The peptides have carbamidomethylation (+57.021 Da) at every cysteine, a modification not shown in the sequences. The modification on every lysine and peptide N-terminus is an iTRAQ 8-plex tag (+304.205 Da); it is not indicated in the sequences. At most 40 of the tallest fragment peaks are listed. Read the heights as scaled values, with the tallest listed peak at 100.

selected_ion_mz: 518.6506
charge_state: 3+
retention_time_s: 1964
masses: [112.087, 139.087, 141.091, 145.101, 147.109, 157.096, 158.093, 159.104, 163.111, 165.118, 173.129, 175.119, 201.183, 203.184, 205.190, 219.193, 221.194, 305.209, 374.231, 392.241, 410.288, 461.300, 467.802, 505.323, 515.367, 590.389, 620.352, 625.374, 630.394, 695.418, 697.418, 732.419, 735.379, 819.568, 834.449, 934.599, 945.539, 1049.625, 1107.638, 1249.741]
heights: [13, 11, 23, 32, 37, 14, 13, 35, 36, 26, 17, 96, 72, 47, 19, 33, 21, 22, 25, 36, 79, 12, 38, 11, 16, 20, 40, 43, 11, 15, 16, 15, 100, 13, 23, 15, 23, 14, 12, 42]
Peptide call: SLDDVIKR
Posterior probability: 99%
Close rivals: none
Modified residues: only the fixed ones; Calculated monoisotopic mass: 1552.9398 Da; Mass error: -6.3 ppm; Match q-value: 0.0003
Matched peaks:
112.087,immonium R-17
158.093,y1-17
175.119,y1
305.209,tag ion
392.241,b1
410.288,y4(2+)
467.802,y5(2+)
505.323,b2
590.389,y2-17
620.352,b3
735.379,b4
819.568,y4
834.449,b5
934.599,y5
1049.625,y6

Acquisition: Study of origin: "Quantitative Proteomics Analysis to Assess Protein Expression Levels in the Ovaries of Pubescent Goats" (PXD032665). The sample originates from Capra hircus. Sample conditions: strain: Anhui white goat; material: ovary; itraq mix: prepubertal and pubertal ovaries. enzyme=trypsin. The instrument used was Q Exactive HF.